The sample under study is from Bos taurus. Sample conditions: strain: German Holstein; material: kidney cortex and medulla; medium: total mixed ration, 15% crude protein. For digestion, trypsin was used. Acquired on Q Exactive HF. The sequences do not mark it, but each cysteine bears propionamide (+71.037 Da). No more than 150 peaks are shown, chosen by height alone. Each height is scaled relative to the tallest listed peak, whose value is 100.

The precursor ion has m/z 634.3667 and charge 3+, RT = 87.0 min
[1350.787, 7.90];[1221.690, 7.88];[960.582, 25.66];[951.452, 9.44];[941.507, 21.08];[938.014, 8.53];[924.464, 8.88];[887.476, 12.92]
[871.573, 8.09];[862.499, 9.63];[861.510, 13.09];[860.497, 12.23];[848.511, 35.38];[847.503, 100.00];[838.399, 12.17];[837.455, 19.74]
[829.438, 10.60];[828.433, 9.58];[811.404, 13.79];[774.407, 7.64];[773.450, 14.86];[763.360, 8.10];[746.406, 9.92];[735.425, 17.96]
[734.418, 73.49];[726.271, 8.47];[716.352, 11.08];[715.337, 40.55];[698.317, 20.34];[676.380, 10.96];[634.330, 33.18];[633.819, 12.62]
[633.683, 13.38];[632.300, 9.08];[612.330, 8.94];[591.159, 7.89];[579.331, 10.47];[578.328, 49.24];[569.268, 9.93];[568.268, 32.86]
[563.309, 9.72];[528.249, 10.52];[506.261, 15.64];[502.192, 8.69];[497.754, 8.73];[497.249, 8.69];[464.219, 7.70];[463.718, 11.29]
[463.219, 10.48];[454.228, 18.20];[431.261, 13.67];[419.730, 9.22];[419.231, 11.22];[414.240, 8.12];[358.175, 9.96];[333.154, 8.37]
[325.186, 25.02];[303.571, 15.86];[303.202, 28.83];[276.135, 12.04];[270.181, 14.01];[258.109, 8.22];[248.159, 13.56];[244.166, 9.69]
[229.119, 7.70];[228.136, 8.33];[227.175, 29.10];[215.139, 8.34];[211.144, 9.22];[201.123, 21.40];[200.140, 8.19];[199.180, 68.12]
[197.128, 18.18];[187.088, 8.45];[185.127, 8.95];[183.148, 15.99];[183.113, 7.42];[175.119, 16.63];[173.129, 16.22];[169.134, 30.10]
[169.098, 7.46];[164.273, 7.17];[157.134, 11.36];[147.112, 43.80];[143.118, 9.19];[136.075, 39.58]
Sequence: LLPVQENFLLK(fo)FQGVK
Probability: 90%
Mods: formylation on K11 | Calculated monoisotopic mass: 1900.0822 Da | Share of listed intensity explained: 45% | Protein: Calbindin (CALB1, P04467) | Species: Bos taurus | Measured neutral mass: 1900.078 Da | Residues whose order the peaks leave open: P3-E6, N7-F8, G14-V15
Fragment annotation: 147.112 is y1 | 199.180 is a2 | 227.175 is b2 | 303.202 is y3 | 325.186 is int. PVQ | 333.154 is int. FQG | 431.261 is y4 | 454.228 is int. PVQE | 568.268 is int. PVQEN | 569.268 is int. PVQEN 13C | 578.328 is y5 | 579.331 is y5 13C | 715.337 is int. PVQENF | 734.418 is y6 | 735.425 is y6 13C | 847.503 is y7 | 848.511 is y7 13C | 941.507 is b8 | 960.582 is y8 | 1221.690 is y10